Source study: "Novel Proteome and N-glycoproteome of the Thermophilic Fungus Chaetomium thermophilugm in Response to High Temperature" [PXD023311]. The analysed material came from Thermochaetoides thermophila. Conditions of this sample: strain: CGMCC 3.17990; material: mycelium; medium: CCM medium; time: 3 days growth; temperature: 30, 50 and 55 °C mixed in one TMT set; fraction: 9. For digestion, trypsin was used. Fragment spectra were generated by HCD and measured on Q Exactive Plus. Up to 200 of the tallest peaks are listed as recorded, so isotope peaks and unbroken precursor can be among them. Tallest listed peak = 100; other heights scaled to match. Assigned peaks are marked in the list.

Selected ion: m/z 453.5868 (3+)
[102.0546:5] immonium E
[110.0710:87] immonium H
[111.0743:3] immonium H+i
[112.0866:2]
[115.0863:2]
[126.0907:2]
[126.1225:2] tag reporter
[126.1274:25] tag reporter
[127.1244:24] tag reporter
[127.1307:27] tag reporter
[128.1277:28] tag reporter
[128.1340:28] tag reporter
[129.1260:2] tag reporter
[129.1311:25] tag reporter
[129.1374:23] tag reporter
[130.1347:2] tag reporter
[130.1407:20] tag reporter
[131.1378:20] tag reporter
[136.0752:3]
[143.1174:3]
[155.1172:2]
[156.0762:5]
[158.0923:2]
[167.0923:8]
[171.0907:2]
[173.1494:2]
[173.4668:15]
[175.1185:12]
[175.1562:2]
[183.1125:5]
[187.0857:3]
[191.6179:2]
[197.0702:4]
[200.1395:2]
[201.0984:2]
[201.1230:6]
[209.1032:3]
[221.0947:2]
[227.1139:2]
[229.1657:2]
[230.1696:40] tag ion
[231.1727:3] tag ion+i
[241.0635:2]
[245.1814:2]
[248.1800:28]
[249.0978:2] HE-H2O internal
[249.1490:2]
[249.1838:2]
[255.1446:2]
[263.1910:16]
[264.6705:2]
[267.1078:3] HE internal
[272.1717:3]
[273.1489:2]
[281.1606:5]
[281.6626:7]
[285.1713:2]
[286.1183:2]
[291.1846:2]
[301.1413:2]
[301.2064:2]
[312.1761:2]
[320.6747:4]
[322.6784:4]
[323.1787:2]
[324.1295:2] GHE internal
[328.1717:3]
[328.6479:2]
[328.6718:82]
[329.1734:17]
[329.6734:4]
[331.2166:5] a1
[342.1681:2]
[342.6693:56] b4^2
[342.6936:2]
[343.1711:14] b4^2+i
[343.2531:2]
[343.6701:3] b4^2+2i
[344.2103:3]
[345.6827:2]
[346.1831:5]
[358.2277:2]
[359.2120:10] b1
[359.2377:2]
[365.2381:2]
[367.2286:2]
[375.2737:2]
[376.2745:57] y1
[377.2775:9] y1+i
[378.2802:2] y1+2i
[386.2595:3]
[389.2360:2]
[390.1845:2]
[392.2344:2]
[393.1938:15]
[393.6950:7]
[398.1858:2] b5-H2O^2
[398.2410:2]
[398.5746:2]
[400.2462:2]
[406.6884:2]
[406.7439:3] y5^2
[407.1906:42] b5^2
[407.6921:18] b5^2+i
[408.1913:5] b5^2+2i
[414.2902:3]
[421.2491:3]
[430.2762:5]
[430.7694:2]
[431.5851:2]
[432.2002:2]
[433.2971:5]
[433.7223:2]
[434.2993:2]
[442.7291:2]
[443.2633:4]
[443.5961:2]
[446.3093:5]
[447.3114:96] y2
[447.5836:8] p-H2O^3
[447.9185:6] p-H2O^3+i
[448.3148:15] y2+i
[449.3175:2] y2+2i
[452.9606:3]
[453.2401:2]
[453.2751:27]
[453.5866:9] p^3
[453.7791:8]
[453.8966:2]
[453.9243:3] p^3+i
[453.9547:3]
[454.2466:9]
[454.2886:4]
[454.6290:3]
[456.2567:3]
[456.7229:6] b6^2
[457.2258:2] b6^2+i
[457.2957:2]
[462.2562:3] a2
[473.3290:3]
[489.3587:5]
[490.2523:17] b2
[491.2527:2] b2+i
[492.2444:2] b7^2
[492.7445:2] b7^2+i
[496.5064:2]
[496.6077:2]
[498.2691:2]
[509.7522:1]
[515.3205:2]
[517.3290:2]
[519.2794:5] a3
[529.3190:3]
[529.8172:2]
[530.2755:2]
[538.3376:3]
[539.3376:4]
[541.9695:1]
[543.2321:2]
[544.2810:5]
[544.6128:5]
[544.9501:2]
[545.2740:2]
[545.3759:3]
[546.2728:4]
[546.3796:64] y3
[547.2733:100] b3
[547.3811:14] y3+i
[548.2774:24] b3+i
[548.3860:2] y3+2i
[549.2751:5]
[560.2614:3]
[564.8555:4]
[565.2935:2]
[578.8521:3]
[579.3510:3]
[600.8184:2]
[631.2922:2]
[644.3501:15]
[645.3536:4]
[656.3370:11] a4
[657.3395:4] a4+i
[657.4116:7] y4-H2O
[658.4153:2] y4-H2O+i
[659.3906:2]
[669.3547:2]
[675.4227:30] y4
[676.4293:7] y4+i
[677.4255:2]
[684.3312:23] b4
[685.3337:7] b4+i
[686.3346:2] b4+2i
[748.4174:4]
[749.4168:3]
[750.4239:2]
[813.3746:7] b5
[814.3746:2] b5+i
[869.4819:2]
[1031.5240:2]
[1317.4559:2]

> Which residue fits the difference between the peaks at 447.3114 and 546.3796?
Between the peaks lies a gap of 99.0682, matching valine (V), for which the residue mass is 99.0684.

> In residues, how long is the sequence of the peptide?
The peptide has 8 residues.

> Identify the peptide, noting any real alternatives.
(tmt)-EMGHEVAK(tmt)
Confidence: 0.99

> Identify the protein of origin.
GTP binding protein (CTHT_0001830, G0RZ62, Chaetomium thermophilum), residues 723 to 730.

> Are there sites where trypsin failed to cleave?
No missed cleavages.

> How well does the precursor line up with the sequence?
Theoretical m/z 453.5883; mass error -3.2 ppm.